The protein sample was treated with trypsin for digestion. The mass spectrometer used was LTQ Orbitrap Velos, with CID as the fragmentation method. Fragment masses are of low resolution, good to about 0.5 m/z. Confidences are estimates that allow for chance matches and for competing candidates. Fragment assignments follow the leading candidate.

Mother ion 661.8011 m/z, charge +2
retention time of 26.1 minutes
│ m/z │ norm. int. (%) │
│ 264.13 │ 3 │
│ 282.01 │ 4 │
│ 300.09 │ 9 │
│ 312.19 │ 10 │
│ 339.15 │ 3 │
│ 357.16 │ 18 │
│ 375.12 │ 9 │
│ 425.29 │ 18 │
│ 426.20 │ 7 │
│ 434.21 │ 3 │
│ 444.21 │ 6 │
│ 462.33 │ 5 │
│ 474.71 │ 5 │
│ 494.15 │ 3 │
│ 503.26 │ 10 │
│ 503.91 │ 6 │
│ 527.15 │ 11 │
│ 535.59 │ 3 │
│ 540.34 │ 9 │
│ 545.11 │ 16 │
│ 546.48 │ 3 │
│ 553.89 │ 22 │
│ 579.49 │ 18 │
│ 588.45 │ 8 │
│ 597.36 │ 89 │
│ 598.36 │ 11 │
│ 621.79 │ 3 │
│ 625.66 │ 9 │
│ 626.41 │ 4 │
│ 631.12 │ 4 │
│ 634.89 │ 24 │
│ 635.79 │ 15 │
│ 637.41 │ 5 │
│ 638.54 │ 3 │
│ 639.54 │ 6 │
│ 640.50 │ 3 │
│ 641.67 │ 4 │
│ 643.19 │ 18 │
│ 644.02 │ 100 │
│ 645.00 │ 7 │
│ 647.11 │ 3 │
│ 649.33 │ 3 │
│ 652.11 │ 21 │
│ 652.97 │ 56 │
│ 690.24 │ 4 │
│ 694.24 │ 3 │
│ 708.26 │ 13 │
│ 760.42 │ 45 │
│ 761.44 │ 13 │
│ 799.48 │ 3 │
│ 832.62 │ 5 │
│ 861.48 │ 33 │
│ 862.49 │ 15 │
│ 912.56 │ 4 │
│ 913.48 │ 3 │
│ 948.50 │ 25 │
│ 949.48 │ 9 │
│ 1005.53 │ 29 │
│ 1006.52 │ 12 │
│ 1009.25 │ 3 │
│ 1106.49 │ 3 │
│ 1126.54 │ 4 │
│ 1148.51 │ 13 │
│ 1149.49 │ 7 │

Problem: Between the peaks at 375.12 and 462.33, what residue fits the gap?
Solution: Observed difference: 87.21. Matching residue: serine (S). Residue mass: 87.03.

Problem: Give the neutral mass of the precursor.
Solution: Subtract 1.00728 from the m/z and multiply the result by 2: 1321.588 Da.

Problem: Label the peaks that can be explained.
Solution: 300.09 b3-H2O | 312.19 y2 | 357.16 b4-H2O | 375.12 b4 | 425.29 y3 | 426.20 y3 iso1 | 434.21 a5 | 444.21 b5-H2O | 462.33 b5 | 503.26 y9++ | 540.34 y4 | 553.89 y10++ | 588.45 y11-H2O++ | 597.36 y5 | 598.36 y5 iso1 | 652.97 precursor-H2O++ | 708.26 b7-H2O | 760.42 y6 | 761.44 y6 iso1 | 861.48 y7 | 862.49 y7 iso1 | 948.50 y8 | 949.48 y8 iso1 | 1005.53 y9 | 1006.52 y9 iso1 | 1106.49 y10 | 1148.51 b11 | 1149.49 b11 iso1

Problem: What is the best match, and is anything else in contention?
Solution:
1. (ac)-SSTGSTYGDIHR (confidence 99%)

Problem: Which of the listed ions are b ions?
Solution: b4, b5 and b11.

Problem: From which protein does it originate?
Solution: Uncharacterized protein (FQA18_17550, A0A6C0US78), residues 2 to 13; the same sequence is also encoded elsewhere (other genes: 1).